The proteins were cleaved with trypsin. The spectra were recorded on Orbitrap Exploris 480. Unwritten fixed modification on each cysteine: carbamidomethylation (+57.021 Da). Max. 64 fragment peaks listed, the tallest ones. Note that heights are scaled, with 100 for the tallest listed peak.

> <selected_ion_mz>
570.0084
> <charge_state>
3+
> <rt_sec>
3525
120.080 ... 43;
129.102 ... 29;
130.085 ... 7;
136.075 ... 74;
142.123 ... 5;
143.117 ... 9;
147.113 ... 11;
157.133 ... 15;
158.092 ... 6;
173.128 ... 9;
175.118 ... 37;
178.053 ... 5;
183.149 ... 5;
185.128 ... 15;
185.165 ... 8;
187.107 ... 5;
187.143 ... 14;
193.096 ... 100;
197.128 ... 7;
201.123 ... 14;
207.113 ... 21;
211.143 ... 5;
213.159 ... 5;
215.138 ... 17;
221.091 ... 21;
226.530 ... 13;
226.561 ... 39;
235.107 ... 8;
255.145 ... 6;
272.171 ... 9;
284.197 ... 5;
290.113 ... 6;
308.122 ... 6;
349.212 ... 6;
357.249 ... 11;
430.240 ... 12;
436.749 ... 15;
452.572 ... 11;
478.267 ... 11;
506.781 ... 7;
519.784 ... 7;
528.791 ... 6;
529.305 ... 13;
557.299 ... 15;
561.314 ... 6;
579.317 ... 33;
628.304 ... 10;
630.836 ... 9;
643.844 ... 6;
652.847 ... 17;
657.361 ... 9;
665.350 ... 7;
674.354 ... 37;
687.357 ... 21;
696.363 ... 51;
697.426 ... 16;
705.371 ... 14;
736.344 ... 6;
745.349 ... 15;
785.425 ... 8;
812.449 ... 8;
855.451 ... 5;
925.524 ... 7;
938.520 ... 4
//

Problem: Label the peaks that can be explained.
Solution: 157.133: a2; 158.092: y1-NH3; 175.118: y1; 185.128: b2; 207.113: y4-NH3++; 255.145: y2-NH3; 272.171: y2; 284.197: b3; 349.212: b7++; 430.240: y4; 529.305: y5; 657.361: y6; 697.426: b7; 785.425: y7

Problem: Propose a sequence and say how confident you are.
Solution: IAVLKDGLLQQVGTPR (high)

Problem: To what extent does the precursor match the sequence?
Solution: Expected m/z 570.0087; deviation -0.5 ppm.

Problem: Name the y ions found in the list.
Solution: y1, y2, y4, y5, y6 and y7.